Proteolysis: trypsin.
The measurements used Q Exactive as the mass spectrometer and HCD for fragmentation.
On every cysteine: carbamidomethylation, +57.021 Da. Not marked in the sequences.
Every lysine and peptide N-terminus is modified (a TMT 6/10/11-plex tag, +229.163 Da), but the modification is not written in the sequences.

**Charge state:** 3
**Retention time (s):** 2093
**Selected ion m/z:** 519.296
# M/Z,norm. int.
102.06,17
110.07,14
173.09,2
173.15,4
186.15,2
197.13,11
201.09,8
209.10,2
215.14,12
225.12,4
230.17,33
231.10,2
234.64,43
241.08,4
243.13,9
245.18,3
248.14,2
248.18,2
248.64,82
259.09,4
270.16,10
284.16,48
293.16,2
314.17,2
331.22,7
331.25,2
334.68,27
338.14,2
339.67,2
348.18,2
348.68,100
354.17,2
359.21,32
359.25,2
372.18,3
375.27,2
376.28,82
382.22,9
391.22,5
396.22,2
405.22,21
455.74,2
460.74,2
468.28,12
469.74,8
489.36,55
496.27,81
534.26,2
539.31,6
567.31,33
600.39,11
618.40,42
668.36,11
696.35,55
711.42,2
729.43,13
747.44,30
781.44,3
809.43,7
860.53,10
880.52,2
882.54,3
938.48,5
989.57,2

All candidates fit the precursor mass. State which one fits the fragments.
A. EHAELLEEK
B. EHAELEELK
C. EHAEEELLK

The peptide is EHAELEELK (B). Counting the matched b and y ions gives 13 for A, 19 for B and 13 for C.

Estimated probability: 0.99
Marked peaks:
348.68 b4²⁺
248.64 b2²⁺
376.28 y1
496.27 b2
696.35 b4
489.36 y2
284.16 b3²⁺
618.40 y3
567.31 b3
230.17 intact tag
359.21 b1
747.44 y4
405.22 b5²⁺
102.06 E immonium
110.07 H immonium
729.43 y4-H2O
468.28 a2
215.14 int(EL-CO)
600.39 y3-H2O
668.36 a4
860.53 y5
243.13 int(EL)
469.74 b6²⁺
201.09 int(AE)
331.22 a1
809.43 b5
539.31 a3
938.48 b6
259.09 int(EE)
225.12 int(EL-H2O)
241.08 int(EE-H2O)
245.18 y2²⁺
781.44 a5
372.18 int(ELE)
173.09 int(AE-CO)
396.22 b5-H2O²⁺
231.10 int(EE-CO)
339.67 b4-H2O²⁺
359.25 y1-NH3
338.14 int(HAE)
209.10 int(HA)
534.26 b7²⁺
354.17 int(ELE-H2O)
314.17 int(AEL)
989.57 y6
460.74 b6-H2O²⁺